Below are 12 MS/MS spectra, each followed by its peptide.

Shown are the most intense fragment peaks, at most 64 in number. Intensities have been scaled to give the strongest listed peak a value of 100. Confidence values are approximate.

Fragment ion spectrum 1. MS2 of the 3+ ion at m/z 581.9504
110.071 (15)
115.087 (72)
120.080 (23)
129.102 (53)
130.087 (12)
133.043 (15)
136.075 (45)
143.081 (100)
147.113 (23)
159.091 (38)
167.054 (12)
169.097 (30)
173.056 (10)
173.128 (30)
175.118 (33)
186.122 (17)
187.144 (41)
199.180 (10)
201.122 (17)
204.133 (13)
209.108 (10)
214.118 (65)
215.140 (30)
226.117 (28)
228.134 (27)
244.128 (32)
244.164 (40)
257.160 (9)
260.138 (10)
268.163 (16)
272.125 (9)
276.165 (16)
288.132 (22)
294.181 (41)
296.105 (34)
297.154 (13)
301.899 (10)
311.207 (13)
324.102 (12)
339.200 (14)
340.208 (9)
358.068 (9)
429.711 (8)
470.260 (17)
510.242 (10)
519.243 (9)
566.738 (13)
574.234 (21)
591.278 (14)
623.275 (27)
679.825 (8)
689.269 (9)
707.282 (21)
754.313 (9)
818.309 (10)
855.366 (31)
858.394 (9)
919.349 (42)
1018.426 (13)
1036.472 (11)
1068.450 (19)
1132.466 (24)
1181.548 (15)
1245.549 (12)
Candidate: AAAATILNVTEDHM(+15.99)DR
Est. probability: 99%
Monoisotopic mass: 1742.8257 Da
Peak labels: {"175.12": "y1", "574.23": "y4", "689.27": "y5", "818.31": "y6", "919.35": "y7", "1018.43": "y8", "1132.47": "y9", "566.74": "y9 2+", "1245.55": "y10", "623.28": "y10 2+", "679.83": "y11 2+", "143.08": "b2", "214.12": "b3", "510.24": "y4-CH4SO", "754.31": "y6-CH4SO", "1181.55": "y10-CH4SO", "591.28": "y10-CH4SO 2+", "115.09": "a2", "186.12": "a3", "226.12": "internal AAT-H2O", "244.13": "internal AAT", "110.07": "imm(H)"}

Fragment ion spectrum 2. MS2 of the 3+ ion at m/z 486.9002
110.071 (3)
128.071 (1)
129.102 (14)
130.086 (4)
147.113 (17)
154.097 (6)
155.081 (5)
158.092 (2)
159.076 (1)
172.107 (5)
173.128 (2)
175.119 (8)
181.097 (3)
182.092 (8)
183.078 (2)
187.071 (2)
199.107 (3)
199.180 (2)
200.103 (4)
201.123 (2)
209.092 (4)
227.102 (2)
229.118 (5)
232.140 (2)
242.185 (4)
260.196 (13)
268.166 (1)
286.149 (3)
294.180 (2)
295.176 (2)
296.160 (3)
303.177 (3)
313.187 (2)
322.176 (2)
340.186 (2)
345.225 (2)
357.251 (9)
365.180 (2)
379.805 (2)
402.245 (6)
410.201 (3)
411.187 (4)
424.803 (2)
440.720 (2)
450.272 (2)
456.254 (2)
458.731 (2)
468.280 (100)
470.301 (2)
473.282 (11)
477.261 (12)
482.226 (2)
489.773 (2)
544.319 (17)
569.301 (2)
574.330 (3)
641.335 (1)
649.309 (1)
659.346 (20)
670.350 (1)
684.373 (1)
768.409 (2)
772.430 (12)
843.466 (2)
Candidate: M(+15.99)M(+15.99)GEPLGHGLTQR
Est. probability: 90%
Monoisotopic mass: 1457.6755 Da
Peak labels: {"175.12": "y1", "303.18": "y2", "574.33": "y5", "768.41": "y7", "489.77": "y9 2+", "158.09": "y1-NH3", "286.15": "y2-NH3", "110.07": "imm(H)"}

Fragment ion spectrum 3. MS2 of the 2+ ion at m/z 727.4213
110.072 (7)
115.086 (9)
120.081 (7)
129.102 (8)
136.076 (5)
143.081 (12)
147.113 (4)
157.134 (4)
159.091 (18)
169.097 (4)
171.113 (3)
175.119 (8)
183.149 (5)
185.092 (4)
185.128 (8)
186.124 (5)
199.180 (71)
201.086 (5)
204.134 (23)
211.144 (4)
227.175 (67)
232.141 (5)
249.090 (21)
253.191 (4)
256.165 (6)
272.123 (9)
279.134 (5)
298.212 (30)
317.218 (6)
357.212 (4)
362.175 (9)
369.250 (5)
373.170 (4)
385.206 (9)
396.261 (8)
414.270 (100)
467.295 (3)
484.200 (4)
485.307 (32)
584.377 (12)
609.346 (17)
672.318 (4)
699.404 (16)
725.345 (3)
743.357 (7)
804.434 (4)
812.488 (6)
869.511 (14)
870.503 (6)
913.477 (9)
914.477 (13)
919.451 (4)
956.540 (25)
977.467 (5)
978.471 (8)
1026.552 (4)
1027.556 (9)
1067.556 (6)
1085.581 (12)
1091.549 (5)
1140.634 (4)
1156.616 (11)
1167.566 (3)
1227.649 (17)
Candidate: LLAAESGLDVAPLGK
Est. probability: 99%
Monoisotopic mass: 1452.8188 Da
Peak labels: {"147.11": "y1", "204.13": "y2", "317.22": "y3", "414.27": "y4", "485.31": "y5", "584.38": "y6", "699.40": "y7", "812.49": "y8", "869.51": "y9", "956.54": "y10", "1085.58": "y11", "1156.62": "y12", "1227.65": "y13", "227.18": "b2", "298.21": "b3", "369.25": "b4", "129.10": "y1-H2O", "186.12": "y2-H2O", "396.26": "y4-H2O", "199.18": "a2", "115.09": "internal AA-CO", "143.08": "internal AA", "157.13": "internal LA-CO", "169.10": "internal AP", "171.11": "internal GL", "183.15": "internal PL-CO", "185.13": "internal LA", "201.09": "internal AE", "211.14": "internal PL", "256.17": "internal LAA", "272.12": "internal AAE", "373.17": "internal SGLD", "385.21": "internal LAAE"}

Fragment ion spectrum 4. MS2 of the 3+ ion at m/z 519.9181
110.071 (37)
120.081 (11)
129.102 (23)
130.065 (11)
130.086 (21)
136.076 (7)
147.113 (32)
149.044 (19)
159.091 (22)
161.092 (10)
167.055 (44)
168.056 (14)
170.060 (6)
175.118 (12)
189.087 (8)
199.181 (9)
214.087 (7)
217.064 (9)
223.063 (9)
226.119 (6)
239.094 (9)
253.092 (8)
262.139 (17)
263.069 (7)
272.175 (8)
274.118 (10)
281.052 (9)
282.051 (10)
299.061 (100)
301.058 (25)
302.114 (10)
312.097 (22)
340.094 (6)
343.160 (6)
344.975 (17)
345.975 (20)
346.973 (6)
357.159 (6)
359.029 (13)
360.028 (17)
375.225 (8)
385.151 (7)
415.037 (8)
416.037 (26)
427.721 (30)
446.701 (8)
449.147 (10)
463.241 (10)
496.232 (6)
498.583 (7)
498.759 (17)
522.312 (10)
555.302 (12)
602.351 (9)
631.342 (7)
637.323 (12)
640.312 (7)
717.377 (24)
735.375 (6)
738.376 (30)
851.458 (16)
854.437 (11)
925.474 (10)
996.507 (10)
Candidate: M(+15.99)DWLAAHDVQLDK
Est. probability: 99%
Monoisotopic mass: 1556.7293 Da
Peak labels: {"147.11": "y1", "262.14": "y2", "375.23": "y3", "602.35": "y5", "717.38": "y6", "854.44": "y7", "427.72": "y7 2+", "925.47": "y8", "463.24": "y8 2+", "996.51": "y9", "498.76": "y9 2+", "555.30": "y10 2+", "263.07": "b2", "449.15": "b3", "129.10": "y1-H2O", "130.09": "y1-NH3", "385.15": "b3-CH4SO", "640.31": "b6-CH4SO", "498.58": "precursor-CH4SO 3+", "343.16": "internal DVQ", "110.07": "imm(H)", "159.09": "imm(W)"}

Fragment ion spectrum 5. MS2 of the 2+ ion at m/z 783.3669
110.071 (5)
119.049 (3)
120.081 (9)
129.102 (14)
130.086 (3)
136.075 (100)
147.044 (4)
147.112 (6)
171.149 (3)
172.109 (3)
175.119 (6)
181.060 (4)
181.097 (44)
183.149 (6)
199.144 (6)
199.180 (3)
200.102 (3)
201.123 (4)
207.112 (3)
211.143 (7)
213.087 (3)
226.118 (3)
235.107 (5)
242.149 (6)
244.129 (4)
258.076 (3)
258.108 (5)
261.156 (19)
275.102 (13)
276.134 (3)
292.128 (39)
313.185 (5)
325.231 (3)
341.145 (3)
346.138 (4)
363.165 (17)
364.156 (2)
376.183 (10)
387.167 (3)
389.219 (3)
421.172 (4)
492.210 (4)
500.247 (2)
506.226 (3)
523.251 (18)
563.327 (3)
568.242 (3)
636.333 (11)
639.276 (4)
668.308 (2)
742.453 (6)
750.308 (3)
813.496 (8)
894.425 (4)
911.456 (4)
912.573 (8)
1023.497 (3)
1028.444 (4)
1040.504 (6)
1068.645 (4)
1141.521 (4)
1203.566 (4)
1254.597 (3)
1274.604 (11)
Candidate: YQAYEQFLFDNK
Est. probability: 99%
Monoisotopic mass: 1564.7198 Da
Peak labels: {"147.11": "y1", "261.16": "y2", "376.18": "y3", "523.25": "y4", "636.33": "y5", "911.46": "y7", "1040.50": "y8", "1203.57": "y9", "1274.60": "y10", "292.13": "b2", "363.17": "b3", "129.10": "y1-H2O", "130.09": "y1-NH3", "244.13": "y2-NH3", "506.23": "y4-NH3", "275.10": "b2-NH3", "346.14": "b3-NH3", "172.11": "internal QA-CO", "200.10": "internal QA", "207.11": "internal AY-CO", "235.11": "internal AY", "258.11": "internal EQ", "276.13": "internal QF", "389.22": "internal QFL", "421.17": "internal YEQ", "492.21": "internal QAYE", "568.24": "internal YEQF", "120.08": "imm(F)", "136.08": "imm(Y)"}

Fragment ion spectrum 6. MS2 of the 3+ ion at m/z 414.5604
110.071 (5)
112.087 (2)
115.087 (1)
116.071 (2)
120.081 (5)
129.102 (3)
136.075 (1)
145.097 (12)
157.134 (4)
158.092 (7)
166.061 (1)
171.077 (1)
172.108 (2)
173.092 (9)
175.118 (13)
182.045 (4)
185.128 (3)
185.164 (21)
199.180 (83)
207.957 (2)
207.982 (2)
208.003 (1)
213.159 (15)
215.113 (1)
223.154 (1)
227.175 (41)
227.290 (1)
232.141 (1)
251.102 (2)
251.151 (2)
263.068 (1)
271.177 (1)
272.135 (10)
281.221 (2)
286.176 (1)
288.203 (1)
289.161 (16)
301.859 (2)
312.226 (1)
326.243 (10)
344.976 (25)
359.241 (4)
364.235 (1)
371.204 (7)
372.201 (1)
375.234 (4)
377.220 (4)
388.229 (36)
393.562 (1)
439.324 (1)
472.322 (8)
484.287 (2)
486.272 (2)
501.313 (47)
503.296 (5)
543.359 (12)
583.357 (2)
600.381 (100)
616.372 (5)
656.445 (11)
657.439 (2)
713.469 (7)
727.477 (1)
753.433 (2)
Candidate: DM(+15.99)LIHIQSLR
Est. probability: 90%
Monoisotopic mass: 1240.6598 Da
Peak labels: {"175.12": "y1", "288.20": "y2", "375.23": "y3", "503.30": "y4", "616.37": "y5", "753.43": "y6", "377.22": "y6 2+", "263.07": "b2", "158.09": "y1-NH3", "271.18": "y2-NH3", "110.07": "imm(H)", "112.09": "imm(R-NH3)"}

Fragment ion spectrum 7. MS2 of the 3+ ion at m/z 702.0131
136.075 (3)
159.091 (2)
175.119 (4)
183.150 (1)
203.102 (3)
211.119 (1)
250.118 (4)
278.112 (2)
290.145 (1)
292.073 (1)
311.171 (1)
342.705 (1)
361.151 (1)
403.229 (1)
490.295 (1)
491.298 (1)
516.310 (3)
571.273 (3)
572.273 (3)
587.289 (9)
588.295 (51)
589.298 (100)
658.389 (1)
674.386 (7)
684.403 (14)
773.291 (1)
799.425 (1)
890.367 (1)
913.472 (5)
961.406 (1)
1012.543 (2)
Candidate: NYTAGGEGGATLVNDPALIDR
Est. probability: 90%
Monoisotopic mass: 2103.0233 Da
Peak labels: {"175.12": "y1", "290.15": "y2", "403.23": "y3", "516.31": "y4", "684.40": "y6", "342.71": "y6 2+", "799.43": "y7", "913.47": "y8", "1012.54": "y9", "278.11": "b2", "361.15": "b3-H2O", "961.41": "b11-H2O", "250.12": "a2", "136.08": "imm(Y)"}

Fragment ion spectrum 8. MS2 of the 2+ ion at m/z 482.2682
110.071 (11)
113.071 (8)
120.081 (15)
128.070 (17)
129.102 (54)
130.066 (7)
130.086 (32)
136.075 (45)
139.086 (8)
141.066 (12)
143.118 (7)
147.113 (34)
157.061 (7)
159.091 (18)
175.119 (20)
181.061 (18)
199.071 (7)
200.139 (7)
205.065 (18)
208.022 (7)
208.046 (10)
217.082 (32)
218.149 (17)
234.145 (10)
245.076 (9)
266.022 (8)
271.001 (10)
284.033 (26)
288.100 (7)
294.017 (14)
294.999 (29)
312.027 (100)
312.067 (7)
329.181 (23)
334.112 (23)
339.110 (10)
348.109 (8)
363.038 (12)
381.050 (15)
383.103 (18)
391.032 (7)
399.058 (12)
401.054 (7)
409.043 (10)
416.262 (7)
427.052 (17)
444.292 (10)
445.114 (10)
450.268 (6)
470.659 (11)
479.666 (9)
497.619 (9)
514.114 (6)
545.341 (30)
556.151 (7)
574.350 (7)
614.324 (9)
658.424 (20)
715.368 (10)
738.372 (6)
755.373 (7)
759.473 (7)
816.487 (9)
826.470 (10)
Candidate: M(+15.99)GTITAVVR
Est. probability: 90%
Monoisotopic mass: 962.5219 Da
Peak labels: {"175.12": "y1", "444.29": "y4", "545.34": "y5", "658.42": "y6", "759.47": "y7", "816.49": "y8", "205.07": "b2", "141.07": "b2-CH4SO", "288.10": "b3-H2O", "450.27": "precursor-CH4SO 2+"}

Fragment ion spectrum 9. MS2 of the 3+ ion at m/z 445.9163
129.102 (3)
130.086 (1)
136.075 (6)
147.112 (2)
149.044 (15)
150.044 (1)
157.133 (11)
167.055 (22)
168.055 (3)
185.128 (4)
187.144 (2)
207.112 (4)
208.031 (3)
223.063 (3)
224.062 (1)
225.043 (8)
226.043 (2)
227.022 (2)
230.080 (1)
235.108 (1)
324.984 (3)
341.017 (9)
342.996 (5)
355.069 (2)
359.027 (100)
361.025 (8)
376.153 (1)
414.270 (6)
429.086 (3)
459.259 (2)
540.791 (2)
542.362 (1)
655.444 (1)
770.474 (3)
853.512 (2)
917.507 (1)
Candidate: ALAYM(+15.99)DLKPGIK
Est. probability: 99%
Monoisotopic mass: 1334.7268 Da
Peak labels: {"147.11": "y1", "414.27": "y4", "542.36": "y5", "655.44": "y6", "770.47": "y7", "917.51": "y8", "459.26": "y8 2+", "540.79": "y9 2+", "185.13": "b2", "129.10": "y1-H2O", "130.09": "y1-NH3", "853.51": "y8-CH4SO", "157.13": "a2", "136.08": "imm(Y)"}

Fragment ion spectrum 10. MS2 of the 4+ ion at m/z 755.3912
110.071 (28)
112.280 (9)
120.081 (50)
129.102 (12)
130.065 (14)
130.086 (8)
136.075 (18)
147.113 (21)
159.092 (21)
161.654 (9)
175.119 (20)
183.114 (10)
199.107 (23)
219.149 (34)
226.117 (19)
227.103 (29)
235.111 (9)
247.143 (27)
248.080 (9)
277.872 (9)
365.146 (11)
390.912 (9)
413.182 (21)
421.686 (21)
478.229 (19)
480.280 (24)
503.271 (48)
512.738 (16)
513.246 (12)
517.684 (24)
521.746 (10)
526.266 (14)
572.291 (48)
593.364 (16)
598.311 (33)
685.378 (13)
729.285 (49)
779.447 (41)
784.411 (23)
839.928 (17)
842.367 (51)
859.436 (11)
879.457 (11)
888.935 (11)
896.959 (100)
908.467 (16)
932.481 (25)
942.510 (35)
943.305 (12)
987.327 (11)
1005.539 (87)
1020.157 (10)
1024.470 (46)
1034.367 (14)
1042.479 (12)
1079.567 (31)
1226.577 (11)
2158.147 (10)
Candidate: HM(+15.99)LSDEILSLAPQGGFNLHGSLLPHYR
Est. probability: 90%
Monoisotopic mass: 3017.5182 Da
Peak labels: {"175.12": "y1", "572.29": "y4", "685.38": "y5", "942.51": "y8", "1079.57": "y9", "784.41": "y14 2+", "896.96": "y16 2+", "598.31": "y16 3+", "932.48": "y17 2+", "729.29": "b6", "365.15": "b6 2+", "842.37": "b7", "421.69": "b7 2+", "478.23": "b8 2+", "1042.48": "b9", "521.75": "b9 2+", "839.93": "y15-NH3 2+", "1024.47": "b9-H2O", "512.74": "b9-H2O 2+", "226.12": "internal PQ", "110.07": "imm(H)", "120.08": "imm(F)", "136.08": "imm(Y)"}

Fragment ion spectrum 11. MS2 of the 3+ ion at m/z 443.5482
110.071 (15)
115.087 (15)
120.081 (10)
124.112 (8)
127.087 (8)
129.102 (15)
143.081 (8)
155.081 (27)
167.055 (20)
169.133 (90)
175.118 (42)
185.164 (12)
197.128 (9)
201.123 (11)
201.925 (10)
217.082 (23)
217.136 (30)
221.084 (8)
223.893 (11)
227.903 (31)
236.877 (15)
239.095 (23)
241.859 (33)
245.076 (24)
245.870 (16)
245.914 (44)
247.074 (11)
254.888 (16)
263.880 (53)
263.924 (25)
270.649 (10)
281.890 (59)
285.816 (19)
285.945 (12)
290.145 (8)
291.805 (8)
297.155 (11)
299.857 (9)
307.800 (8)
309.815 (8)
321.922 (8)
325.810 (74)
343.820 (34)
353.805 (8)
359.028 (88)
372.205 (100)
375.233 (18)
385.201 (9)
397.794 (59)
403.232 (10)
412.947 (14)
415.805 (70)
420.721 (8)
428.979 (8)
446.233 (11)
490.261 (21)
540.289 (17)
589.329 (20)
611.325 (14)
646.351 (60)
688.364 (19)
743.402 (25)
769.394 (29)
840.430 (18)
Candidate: LMDEAGTAHLDR
Est. probability: 90%
Monoisotopic mass: 1327.6190 Da
Peak labels: {"175.12": "y1", "290.15": "y2", "403.23": "y3", "540.29": "y4", "270.65": "y4 2+", "611.33": "y5", "769.39": "y7", "385.20": "y7 2+", "840.43": "y8", "420.72": "y8 2+", "217.14": "a2", "110.07": "imm(H)"}

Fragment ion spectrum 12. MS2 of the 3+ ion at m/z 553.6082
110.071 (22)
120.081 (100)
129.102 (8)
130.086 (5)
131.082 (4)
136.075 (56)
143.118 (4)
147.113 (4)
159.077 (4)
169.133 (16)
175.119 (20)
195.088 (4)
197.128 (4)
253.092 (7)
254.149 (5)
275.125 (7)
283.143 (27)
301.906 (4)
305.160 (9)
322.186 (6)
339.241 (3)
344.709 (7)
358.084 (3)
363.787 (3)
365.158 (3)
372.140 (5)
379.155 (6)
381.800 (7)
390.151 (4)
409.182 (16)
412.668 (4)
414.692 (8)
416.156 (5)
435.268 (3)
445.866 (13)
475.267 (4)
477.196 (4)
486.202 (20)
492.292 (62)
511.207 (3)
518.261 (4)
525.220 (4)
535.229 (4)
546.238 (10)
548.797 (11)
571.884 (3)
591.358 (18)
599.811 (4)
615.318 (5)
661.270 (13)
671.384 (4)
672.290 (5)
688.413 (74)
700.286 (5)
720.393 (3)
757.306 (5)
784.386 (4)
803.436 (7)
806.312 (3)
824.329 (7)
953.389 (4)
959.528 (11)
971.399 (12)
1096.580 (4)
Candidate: FYDHHGVDPVGIFR
Est. probability: 99%
Monoisotopic mass: 1657.8001 Da
Peak labels: {"175.12": "y1", "322.19": "y2", "435.27": "y3", "492.29": "y4", "591.36": "y5", "688.41": "y6", "344.71": "y6 2+", "803.44": "y7", "959.53": "y9", "1096.58": "y10", "548.80": "y10 2+", "700.29": "b5", "757.31": "b6", "379.16": "b6 2+", "971.40": "b8", "486.20": "b8 2+", "305.16": "y2-NH3", "475.27": "y4-NH3", "671.38": "y6-NH3", "953.39": "b8-H2O", "477.20": "b8-H2O 2+", "283.14": "a2", "672.29": "a5", "169.13": "internal PV-CO", "195.09": "internal HG", "197.13": "internal PV", "253.09": "internal DH", "254.15": "internal PVG", "275.13": "internal HH", "390.15": "internal DHH", "409.18": "internal HGVD", "416.16": "internal YDH", "110.07": "imm(H)", "120.08": "imm(F)", "136.08": "imm(Y)"}

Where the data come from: Proteins were digested with trypsin. Acquired on Q Exactive with HCD.